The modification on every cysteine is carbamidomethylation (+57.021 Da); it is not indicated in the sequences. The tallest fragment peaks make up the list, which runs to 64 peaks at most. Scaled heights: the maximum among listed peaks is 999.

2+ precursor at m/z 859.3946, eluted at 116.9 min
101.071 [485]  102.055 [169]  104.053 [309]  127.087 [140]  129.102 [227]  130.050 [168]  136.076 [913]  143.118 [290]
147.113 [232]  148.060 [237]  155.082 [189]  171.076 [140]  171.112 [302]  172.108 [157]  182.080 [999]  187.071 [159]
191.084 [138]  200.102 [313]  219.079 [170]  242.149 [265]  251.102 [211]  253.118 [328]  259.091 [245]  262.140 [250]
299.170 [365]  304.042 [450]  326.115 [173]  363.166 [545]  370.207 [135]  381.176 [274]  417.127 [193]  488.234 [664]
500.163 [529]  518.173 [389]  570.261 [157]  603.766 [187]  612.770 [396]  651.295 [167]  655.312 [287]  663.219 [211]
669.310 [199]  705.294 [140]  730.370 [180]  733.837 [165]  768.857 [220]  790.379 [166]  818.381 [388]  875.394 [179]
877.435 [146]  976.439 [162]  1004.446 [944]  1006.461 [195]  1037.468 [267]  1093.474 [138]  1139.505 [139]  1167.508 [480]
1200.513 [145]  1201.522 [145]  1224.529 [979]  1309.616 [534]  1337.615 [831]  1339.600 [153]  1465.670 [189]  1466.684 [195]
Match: MSGSGRELGEYGLQAY (prob. 99%)
PTMs: none
Chemical formula: C73H112N20O26S
Explained intensity: 63%
From protein: Aldehyde dehydrogenase, mitochondrial (ALDH2, P05091)
Position in protein: 487-502
Protein's organism: Homo sapiens
Cleavage: one end was not made by the enzyme
Fragment assignments: imm(Q) (101.071), imm(E) (102.055), imm(M) (104.053), imm(Y) (136.076), internal-LG-CO (143.118), internal-LG (171.112), internal-QA-CO (172.108), y_1 (182.080), internal-GE (187.071), a_2 (191.084), internal-QA (200.102), b_2 (219.079), internal-LQ (242.149), y_2 (253.118), internal-GLQ (299.170), y_3-H2O (363.166), internal-GLQA (370.207), y_3 (381.176), b_12-H2O²⁺ (603.766), b_12²⁺ (612.770), b_13²⁺ (669.310), b_7 (705.294), b_15²⁺ (768.857), b_8 (818.381), b_9 (875.394), b_10 (1004.446), a_11 (1139.505), b_11 (1167.508), b_12 (1224.529), a_13 (1309.616), b_13 (1337.615), b_14 (1465.670), b_14+i (1466.684)

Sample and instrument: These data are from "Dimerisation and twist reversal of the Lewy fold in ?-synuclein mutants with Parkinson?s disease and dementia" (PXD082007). The specimen is from Homo sapiens. Sample details: material: brain; extract: sarkosyl-insoluble fraction; method: label-free LC-MS/MS, Q Exactive Plus. Proteolysis was carried out with trypsin. Fragmentation mode: HCD.